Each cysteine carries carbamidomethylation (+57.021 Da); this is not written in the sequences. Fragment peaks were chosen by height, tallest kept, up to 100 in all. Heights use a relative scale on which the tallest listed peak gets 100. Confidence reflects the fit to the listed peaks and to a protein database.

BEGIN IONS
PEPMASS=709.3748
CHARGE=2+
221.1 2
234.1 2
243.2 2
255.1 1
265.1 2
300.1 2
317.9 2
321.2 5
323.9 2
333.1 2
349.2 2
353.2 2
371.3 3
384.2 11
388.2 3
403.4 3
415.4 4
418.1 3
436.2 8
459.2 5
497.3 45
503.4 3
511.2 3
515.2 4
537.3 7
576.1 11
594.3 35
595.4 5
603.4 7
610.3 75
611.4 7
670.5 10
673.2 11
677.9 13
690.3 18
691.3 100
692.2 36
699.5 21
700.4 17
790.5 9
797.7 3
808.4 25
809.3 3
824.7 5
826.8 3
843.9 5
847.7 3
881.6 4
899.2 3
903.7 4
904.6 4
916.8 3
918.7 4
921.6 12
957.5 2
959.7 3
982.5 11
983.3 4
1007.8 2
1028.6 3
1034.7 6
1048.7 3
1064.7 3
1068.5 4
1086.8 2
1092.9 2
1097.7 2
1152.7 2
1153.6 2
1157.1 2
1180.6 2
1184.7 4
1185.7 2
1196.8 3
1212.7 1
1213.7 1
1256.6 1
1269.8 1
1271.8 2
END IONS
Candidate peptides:
1. (fo)-LLELLVDGTDSSK (90%)
Precursor error: +0.2 ppm
Intensity explained: 43%
Neutral mass: 1416.735 Da
Peak assignments: 610.3 = b5, 497.3 = b4, 594.3 = y6, 808.4 = y8, 921.6 = y9, 384.2 = b3, 982.5 = b9, 790.5 = y8-H2O, 436.2 = y4, 537.3 = y5, 611.4 = b5 M+1, 1034.7 = y10, 321.2 = y3, 595.4 = y6 M+1, 1184.7 = b11, 881.6 = b8, 809.3 = y8 M+1, 418.1 = y4-H2O, 234.1 = y2, 1097.7 = b10, 1271.8 = b12, 1185.7 = b11 M+1

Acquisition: Source species: Populus tremula x Populus alba. Recorded for this sample: strain: INRA 717-1B4; material: leaf; extract: chitin bead affinity pull-down, SDS-PAGE gel slice in-gel tryptic digest. Enzyme: trypsin. What were the spectra measured on? LTQ Orbitrap Velos. Fragments were measured at unit resolution, so match them within 0.5 m/z.